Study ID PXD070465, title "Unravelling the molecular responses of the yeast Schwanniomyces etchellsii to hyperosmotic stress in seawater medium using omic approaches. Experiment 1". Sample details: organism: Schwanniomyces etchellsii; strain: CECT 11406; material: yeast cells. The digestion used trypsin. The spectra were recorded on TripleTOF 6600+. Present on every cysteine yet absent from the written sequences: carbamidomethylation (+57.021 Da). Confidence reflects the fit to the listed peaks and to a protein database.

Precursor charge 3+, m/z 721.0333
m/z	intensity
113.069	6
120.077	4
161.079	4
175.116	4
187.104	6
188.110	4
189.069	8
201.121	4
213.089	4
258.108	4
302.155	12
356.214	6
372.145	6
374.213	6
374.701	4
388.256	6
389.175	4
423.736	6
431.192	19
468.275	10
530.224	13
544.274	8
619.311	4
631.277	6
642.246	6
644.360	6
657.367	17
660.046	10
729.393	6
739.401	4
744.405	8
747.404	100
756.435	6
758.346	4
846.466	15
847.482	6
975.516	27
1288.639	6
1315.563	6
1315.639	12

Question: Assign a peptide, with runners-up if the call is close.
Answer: GMIELLSEANQEVPDFLQK (confidence 99%)

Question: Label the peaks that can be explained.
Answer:
189.069 → b2
213.089 → internal PD
258.108 → internal QE
302.155 → b3
374.213 → y6^2
388.256 → y3
423.736 → y7^2
431.192 → b4
544.274 → b5
657.367 → b6
729.393 → y6-H2O
744.405 → b7
747.404 → y6
846.466 → y7
975.516 → y8
1288.639 → y11
1315.639 → b12

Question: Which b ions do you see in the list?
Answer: b2, b3, b4, b5, b6, b7 and b12.

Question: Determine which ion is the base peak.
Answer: m/z 747.404 = y6; the last 6 residues (PDFLQK), charge 1+.